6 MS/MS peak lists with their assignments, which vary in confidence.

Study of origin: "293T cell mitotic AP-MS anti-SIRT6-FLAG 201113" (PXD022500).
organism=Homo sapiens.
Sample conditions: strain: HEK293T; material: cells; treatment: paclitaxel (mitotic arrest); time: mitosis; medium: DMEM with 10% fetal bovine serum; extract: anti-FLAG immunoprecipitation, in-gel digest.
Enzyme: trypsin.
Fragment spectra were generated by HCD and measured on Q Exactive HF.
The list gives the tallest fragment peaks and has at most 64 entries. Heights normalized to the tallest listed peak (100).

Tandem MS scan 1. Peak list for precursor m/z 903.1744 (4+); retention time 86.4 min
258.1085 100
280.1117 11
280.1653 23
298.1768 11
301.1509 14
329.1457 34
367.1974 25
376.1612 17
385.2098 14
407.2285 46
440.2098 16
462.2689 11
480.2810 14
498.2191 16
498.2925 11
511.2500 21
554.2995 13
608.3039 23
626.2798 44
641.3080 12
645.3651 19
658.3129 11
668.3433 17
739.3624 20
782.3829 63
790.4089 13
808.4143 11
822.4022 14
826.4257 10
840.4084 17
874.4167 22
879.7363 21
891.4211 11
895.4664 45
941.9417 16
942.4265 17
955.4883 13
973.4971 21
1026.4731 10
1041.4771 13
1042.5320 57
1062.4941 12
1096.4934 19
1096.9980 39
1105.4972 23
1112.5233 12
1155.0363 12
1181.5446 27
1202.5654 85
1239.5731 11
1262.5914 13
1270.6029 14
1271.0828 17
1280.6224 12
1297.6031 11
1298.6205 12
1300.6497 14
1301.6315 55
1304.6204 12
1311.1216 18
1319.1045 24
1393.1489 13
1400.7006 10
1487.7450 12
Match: unknown

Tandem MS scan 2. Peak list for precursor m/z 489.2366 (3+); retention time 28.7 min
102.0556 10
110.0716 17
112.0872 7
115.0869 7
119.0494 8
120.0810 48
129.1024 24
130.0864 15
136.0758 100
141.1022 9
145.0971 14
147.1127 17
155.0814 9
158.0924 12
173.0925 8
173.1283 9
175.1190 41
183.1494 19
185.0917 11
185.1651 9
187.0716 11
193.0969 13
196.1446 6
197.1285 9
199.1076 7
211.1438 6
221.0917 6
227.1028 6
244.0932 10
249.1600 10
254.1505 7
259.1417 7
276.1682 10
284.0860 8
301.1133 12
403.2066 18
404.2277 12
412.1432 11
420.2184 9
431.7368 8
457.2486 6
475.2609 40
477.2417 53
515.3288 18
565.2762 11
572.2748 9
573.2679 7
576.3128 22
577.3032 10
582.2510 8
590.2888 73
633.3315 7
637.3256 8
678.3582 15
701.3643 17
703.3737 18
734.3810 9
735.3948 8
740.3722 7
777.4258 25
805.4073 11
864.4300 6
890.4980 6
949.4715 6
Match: no reliable match

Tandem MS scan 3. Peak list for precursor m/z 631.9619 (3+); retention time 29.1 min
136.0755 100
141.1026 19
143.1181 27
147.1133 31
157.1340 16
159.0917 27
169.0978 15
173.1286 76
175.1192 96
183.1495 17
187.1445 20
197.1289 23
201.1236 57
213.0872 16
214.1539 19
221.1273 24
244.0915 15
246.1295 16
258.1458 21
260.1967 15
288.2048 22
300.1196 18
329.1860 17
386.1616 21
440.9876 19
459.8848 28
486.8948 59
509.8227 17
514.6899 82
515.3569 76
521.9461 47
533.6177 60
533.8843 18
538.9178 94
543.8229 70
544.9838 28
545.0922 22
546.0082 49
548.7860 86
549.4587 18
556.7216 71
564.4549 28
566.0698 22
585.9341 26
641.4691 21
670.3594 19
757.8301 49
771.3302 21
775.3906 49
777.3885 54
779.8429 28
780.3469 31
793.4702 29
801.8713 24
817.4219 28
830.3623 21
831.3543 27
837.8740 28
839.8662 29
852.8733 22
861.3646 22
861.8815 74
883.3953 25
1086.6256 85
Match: no peptide assigned

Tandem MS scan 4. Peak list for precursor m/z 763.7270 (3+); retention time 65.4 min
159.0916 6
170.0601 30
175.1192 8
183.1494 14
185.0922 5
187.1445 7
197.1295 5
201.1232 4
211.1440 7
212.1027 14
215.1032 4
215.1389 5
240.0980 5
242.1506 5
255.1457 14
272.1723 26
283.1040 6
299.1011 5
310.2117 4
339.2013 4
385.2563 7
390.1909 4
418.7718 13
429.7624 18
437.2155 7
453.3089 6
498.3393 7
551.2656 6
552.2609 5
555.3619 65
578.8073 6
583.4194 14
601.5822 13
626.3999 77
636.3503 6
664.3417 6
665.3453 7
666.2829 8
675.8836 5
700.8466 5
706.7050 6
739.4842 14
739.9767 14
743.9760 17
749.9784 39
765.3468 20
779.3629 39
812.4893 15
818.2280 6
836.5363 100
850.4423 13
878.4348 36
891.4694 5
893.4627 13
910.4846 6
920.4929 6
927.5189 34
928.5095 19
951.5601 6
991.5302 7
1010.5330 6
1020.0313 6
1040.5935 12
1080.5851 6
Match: none found

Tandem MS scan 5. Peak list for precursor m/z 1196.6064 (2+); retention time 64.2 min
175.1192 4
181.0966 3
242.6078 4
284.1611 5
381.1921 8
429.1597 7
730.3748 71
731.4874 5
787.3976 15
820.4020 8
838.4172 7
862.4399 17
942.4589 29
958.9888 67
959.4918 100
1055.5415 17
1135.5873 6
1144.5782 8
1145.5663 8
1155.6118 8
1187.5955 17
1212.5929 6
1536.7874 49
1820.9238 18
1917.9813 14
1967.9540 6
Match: not identified

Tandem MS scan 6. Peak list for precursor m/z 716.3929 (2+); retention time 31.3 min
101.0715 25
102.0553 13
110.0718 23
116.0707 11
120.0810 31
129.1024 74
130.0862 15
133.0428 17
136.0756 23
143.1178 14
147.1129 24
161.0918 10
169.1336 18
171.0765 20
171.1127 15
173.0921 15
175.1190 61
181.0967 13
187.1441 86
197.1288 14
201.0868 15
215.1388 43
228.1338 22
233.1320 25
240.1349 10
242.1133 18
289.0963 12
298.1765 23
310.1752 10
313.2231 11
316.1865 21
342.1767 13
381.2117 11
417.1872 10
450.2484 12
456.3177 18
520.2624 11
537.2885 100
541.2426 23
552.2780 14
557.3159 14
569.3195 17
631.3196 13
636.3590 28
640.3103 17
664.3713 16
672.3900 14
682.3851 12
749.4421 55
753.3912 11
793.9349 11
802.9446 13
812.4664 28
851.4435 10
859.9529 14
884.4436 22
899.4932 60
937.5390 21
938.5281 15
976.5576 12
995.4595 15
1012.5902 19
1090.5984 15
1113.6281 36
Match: not identified